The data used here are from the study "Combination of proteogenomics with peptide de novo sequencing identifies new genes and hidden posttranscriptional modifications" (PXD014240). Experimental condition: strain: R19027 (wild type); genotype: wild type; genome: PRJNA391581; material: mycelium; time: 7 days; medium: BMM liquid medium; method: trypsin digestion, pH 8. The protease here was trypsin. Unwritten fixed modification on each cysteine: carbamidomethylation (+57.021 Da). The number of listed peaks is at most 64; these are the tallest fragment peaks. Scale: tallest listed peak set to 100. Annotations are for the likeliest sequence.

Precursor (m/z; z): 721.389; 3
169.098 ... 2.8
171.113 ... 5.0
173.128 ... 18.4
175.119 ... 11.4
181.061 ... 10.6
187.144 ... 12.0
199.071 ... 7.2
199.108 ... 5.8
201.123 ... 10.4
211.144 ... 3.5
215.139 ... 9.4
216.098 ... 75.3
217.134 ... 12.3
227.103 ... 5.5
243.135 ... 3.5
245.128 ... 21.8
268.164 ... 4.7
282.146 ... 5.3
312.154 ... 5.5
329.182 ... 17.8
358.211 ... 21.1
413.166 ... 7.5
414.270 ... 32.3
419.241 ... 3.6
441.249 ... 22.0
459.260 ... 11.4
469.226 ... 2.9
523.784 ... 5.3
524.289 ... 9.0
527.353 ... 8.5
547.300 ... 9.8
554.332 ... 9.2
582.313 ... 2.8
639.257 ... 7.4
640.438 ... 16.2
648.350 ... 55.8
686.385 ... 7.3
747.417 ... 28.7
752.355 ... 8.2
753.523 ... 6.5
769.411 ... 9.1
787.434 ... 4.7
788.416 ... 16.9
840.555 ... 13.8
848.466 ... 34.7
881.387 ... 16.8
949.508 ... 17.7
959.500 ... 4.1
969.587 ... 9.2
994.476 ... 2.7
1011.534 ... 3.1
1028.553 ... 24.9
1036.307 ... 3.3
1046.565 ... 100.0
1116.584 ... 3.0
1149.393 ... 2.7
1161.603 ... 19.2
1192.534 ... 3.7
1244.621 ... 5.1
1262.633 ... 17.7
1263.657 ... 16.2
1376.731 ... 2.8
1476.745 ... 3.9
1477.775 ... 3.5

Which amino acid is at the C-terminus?
Arginine (R)

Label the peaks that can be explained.
175.119 y1, 419.241 y3, 547.300 y4, 648.350 y5, 747.417 y6, 848.466 y7, 949.508 y8, 1046.565 y9, 523.784 y9++, 1161.603 y10, 1262.633 y11, 216.098 b2, 329.182 b3, 686.385 b6, 787.434 b7, 1116.584 b10, 1028.553 y9-H2O, 1244.621 y11-H2O, 199.071 b2-NH3, 312.154 b3-NH3, 769.411 b7-H2O, 171.113 internal-PT-CO, 187.144 internal-LT-CO, 199.108 internal-PT, 211.144 internal-LP, 215.139 internal-LT, 217.134 internal-PF-CO, 245.128 internal-PF, 358.211 internal-LPF, 459.260 internal-PFLT

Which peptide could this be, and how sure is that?
SQLPFLTITDPTTVTQMIR (very strong)
Looks chimeric with: SLPEGEPEIEIESLIIPAVK/3 at m/z 721.73, with 201.123 b2, 414.270 y4, 527.353 y5, 640.438 y6, 753.523 y7, 840.555 y8